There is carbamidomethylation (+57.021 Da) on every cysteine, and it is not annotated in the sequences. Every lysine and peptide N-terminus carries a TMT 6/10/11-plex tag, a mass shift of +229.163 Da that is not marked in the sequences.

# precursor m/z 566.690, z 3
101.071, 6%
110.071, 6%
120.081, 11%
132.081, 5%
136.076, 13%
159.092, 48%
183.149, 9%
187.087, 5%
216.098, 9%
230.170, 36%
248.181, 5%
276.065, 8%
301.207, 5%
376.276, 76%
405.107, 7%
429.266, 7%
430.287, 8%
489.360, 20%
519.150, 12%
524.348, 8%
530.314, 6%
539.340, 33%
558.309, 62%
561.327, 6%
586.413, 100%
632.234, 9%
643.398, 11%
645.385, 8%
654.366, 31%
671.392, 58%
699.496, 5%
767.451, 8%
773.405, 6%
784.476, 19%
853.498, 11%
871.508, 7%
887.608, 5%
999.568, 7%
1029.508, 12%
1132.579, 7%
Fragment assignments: 376.276 = y_1+ +K, 489.360 = y_2+ +I, 586.413 = y_3+ +P, 699.496 = y_4+ +L, 301.207 = b_1+ +A, 429.266 = b_2+ +Q, 558.309 = b_3+ +E, 671.392 = b_4+ +I, 784.476 = b_5+ +L, 871.508 = b_6+ +S, 999.568 = b_7+ +Q, 654.366 = b_4-NH3+, 767.451 = b_5-NH3+, 853.498 = b_6-H2O+, 530.314 = a_3+, 643.398 = a_4+, 216.098 = internal SQ, 101.071 = imm. Q, 230.170 = intact tag
Best candidate: AQEILSQLPIK
Reliability: 99%
Other candidates: nothing close
Backbone bonds with an ion: 10 of 10 | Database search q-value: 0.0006 | Measured neutral mass: 1697.048 Da | Residues whose order the peaks leave open: none

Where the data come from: The sample analysed here came from Homo sapiens. Experimental condition: material: esophageal biopsy; multiplexed: Barrett's esophagus, paired adjacent normal and non-Barrett's control biopsies. Digest: trypsin. The measurements were made on Q Exactive HF-X. Multiply charged fragments may be listed at their singly charged m/z, since the data were charge-deconvoluted.